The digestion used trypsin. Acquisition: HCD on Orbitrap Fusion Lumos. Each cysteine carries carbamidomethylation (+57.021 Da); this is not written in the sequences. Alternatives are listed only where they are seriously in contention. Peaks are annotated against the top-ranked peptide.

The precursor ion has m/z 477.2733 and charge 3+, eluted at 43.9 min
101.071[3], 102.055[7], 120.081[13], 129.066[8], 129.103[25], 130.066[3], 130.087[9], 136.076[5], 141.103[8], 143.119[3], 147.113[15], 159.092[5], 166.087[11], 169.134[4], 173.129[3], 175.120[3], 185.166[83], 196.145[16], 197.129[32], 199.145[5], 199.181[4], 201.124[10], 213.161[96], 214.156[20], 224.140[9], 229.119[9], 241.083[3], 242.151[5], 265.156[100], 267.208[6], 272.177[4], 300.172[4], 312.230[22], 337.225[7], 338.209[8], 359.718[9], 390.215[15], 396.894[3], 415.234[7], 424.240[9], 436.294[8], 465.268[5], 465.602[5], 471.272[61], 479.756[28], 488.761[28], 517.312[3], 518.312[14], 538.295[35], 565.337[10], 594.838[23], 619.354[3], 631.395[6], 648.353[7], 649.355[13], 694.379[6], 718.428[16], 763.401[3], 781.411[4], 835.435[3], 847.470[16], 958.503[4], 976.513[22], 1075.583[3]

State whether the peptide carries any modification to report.
Modifications to report: none.

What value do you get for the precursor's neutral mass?
That works out to 1428.798 Da: (m/z − 1.00728) × 3.

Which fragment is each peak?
[(213.161, "int. LV"), (185.166, "int. LV-CO"), (471.272, "prec-H2O^3"), (538.295, "y9^2"), (479.756, "y8-H2O^2"), (488.761, "y8^2"), (129.103, "y1-H2O"), (594.838, "y10^2"), (976.513, "y8"), (214.156, "a2"), (847.470, "y7"), (718.428, "y6"), (147.113, "y1"), (390.215, "y3"), (518.312, "y4"), (565.337, "b5-H2O"), (201.124, "int. SL"), (229.119, "int. VE"), (224.140, "b2-H2O"), (130.087, "y1-NH3"), (424.240, "y7^2"), (359.718, "y6^2"), (436.294, "b4-H2O"), (338.209, "b3-NH3"), (102.055, "immonium E"), (337.225, "b3-H2O"), (415.234, "y7-H2O^2"), (694.379, "b6-H2O"), (631.395, "y5"), (159.092, "immonium W"), (242.151, "b2"), (781.411, "b7-H2O"), (958.503, "y8-H2O"), (1075.583, "y9"), (173.129, "int. SL-CO"), (396.894, "y10^3"), (101.071, "a1")]

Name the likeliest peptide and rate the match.
QILVEESLKGWK, very strong